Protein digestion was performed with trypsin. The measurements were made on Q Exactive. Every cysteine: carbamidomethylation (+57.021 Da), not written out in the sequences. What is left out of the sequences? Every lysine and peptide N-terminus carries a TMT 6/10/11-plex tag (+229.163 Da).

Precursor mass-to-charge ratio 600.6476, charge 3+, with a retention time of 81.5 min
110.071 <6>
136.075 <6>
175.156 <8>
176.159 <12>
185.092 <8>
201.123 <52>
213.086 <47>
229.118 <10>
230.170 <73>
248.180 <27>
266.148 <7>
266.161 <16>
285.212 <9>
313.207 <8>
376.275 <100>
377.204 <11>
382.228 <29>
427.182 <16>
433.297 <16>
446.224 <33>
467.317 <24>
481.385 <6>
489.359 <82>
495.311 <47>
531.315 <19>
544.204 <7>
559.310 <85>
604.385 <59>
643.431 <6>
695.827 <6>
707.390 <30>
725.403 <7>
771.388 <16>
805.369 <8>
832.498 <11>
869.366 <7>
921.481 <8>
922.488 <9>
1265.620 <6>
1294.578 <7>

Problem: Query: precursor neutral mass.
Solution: Multiplying (m/z − 1.00728) by 3 gives a neutral mass of 1798.921 Da.

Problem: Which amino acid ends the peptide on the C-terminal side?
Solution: Lysine, K.

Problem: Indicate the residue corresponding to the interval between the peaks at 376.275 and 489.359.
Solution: With a residue mass of 113.084, leucine or isoleucine (L/I) matches the gap of 113.084.

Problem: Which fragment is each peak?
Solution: 376.275 [y1 +K]; 489.359 [y2 +L]; 604.385 [y3 +D]; 832.498 [y5 +DL]; 377.204 [b1 +M(ox)]; 544.204 [b2 +S(ph)]; 869.366 [b5 +LPD]; 446.224 [b2-H3PO4]; 559.310 [b3-H3PO4]; 771.388 [b5-H3PO4]; 805.369 [b5-CH4SO]; 185.092 [internal PD-CO]; 201.123 [internal DL-CO]; 213.086 [internal PD]; 229.118 [internal DL]; 427.182 [internal PDVD]; 230.170 [cleaved tag]

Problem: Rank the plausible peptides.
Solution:
* M(ox)S(ph)LPDVDLDLK (prob. 99%)

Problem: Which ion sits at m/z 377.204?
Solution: m/z 377.204: b1, the first residue (M), charge 1+.